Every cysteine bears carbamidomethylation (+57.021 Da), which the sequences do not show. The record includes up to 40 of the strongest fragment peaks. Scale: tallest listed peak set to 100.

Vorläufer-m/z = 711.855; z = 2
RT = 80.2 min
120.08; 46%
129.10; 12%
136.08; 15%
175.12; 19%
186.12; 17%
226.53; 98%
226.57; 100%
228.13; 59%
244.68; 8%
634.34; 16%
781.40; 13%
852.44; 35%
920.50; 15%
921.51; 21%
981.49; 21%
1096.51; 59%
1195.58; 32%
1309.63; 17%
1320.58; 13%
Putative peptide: INVDEAFCSLVR 99%
PTMs: only the fixed ones
Elemental formula: C61H99N17O20S
Backbone bonds with an ion: 8 of 11
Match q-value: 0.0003
Assigned peaks:
m/z 175.12: y1+
m/z 634.34: y5+
m/z 781.40: y6+
m/z 852.44: y7+
m/z 981.49: y8+
m/z 1096.51: y9+
m/z 1195.58: y10+
m/z 1309.63: y11+
m/z 228.13: b2+
m/z 120.08: imm(F)

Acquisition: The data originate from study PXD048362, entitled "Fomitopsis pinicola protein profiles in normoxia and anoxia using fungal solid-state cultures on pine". The specimen is from Fomitopsis pinicola. Digested with trypsin. Instrument: Orbitrap Exploris 480.